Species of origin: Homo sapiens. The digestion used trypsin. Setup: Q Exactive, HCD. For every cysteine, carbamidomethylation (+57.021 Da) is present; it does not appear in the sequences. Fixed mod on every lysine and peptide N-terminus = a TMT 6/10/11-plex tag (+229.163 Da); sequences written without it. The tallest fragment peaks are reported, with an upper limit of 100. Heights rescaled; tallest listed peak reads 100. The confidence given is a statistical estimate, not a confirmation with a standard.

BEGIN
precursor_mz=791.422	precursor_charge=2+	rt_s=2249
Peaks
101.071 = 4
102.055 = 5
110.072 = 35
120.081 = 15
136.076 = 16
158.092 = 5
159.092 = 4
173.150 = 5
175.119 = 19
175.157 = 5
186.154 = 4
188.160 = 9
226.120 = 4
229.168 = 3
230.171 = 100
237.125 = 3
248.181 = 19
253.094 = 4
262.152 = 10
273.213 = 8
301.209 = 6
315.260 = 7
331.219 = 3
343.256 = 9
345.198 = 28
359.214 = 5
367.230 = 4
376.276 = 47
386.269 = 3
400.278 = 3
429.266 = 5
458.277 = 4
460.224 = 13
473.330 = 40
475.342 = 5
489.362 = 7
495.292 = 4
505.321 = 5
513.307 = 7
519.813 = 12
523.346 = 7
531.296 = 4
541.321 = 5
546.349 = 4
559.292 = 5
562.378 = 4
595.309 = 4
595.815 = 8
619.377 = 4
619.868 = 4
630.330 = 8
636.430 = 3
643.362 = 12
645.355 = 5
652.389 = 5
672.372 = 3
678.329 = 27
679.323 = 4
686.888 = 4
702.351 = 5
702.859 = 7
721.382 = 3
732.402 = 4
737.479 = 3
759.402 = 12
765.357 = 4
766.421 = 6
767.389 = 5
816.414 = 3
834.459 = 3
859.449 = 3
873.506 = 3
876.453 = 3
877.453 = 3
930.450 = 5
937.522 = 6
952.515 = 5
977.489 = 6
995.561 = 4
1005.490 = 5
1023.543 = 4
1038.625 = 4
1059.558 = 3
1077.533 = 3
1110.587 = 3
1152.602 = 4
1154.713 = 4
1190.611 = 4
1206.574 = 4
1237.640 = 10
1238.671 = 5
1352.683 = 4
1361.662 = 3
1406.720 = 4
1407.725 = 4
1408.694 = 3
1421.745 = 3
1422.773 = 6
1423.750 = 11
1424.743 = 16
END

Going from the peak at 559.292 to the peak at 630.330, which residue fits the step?
The match is alanine (A): gap 71.038, residue mass 71.037.

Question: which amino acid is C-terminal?
It is lysine (K).

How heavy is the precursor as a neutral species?
The calculation (m/z − 1.00728) × 2 returns 1580.829 Da.

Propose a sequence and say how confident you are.
N[Deamidated]DVAWNFEK
Estimated probability: 0.99

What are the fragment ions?
y1 = 376.28, y2 = 505.32, y3 = 652.39, y4 = 766.42, y5 = 952.52, y6 = 1023.54, y8 = 1237.64, b1 = 345.20, b2 = 460.22, b3 = 559.29, b4 = 630.33, b5 = 816.41, b6 = 930.45, b7 = 1077.53, b8 = 1206.57, a3 = 531.30, E immonium = 102.06, F immonium = 120.08, W immonium = 159.09, tag ion = 230.17

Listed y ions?
y1, y2, y3, y4, y5, y6 and y8.

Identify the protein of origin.
Glutathione peroxidase 1 (GPX1, P07203), residues 158 to 166.

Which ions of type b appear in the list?
b1, b2, b3, b4, b5, b6, b7 and b8.

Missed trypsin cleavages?
Missed sites: 0.